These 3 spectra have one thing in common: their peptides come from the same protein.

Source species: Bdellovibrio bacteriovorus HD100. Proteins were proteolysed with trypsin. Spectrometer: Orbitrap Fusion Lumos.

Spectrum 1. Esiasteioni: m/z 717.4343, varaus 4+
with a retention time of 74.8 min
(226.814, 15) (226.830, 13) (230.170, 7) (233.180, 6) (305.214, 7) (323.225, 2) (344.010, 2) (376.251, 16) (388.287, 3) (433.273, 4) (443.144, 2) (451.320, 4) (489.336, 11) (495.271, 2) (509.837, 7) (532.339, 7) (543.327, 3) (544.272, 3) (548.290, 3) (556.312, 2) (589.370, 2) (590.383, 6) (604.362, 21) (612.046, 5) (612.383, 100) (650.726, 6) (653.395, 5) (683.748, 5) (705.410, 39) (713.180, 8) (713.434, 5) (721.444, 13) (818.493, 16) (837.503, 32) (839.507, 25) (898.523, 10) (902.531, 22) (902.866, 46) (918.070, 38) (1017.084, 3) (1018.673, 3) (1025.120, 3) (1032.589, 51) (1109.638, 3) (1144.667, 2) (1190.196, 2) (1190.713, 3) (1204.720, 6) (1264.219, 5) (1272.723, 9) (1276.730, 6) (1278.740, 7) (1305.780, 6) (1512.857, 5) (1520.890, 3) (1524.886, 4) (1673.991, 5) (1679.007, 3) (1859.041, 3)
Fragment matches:
305.21: intact tag
376.25: b(1)
489.34: b(2)
509.84: y(7)++
590.38: b(3)
612.38: y(12)+++
650.73: y(13)+++
653.40: y(10)++
683.75: y(14)+++
705.41: b(4)
713.18: prec-NH3++++
713.43: prec-NH3++++ iso1
721.44: y(15)+++
818.49: b(5)
918.07: y(12)++
1017.08: b(14)++
1018.67: y(7)
1025.12: y(14)++
1032.59: b(7)
1305.78: y(10)
What it could be:
- (+304.21)-ALTDIVDPK(+304.21)TGEALVK(+304.21)AGR (confidence 0.99)

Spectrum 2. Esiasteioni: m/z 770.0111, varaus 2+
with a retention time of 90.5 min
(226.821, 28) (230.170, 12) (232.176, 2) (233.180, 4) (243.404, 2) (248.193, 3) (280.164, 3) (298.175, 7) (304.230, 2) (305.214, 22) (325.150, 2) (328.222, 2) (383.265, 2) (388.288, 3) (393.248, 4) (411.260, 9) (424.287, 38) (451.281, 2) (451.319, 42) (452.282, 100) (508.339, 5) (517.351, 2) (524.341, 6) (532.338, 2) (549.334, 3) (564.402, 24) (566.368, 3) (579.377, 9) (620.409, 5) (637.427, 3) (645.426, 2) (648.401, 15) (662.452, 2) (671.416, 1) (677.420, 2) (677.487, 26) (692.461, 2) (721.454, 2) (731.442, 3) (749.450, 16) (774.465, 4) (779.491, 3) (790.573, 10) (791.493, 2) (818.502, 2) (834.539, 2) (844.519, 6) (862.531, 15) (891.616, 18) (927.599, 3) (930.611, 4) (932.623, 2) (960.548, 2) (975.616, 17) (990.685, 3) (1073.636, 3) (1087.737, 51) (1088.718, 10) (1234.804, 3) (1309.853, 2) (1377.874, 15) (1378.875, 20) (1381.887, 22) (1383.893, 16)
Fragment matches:
280.16: int. PVT-H2O
298.18: int. PVT
305.21: intact tag
328.22: int. TIL
411.26: int. PVTI
424.29: a(1)
451.32: y(1)
452.28: b(1)
524.34: int. PVTIL
549.33: b(2)
564.40: y(2)
620.41: a(3)
637.43: int. PVTILL
648.40: b(3)
677.49: y(3)
721.45: a(4)
731.44: b(4)-H2O
749.45: b(4)
790.57: y(4)
834.54: a(5)
844.52: b(5)-H2O
862.53: b(5)
891.62: y(5)
975.62: b(6)
990.69: y(6)
1087.74: y(7)
What it could be:
- (+304.21)-FPVTILLK(+304.21) (confidence 0.99)

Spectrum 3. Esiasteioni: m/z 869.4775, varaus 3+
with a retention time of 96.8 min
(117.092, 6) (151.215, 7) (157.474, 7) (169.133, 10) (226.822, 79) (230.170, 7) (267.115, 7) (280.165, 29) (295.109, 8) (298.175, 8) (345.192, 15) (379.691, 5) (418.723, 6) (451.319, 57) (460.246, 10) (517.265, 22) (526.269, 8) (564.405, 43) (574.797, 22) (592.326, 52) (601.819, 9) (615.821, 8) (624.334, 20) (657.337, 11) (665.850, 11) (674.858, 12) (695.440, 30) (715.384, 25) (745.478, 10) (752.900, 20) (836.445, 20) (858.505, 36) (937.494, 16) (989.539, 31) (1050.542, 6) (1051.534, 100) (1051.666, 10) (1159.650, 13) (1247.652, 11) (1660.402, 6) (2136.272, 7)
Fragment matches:
267.12: int. MY-CO
280.17: int. PVT-H2O
295.11: int. MY
298.18: int. PVT
451.32: y(1)
564.41: y(2)
592.33: b(3)
695.44: y(3)
715.38: y(16)+++
836.45: b(5)
858.51: y(4)
937.49: b(6)
989.54: y(5)
1051.53: b(7)
1159.65: y(7)
1247.65: b(9)
What it could be:
- (+304.21)-TGEPFTNPVTVGIMYMLK(+304.21) (confidence 0.99)

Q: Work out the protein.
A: DNA-directed RNA polymerase subunit beta (rpoB, Q6MJ09).

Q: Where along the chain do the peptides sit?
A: FPVTILLK (222-229), ALTDIVDPKTGEALVKAGR (269-287), TGEPFTNPVTVGIMYMLK (1254-1271).

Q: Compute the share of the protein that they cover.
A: Covered: 45 of 1412 residues = 3%.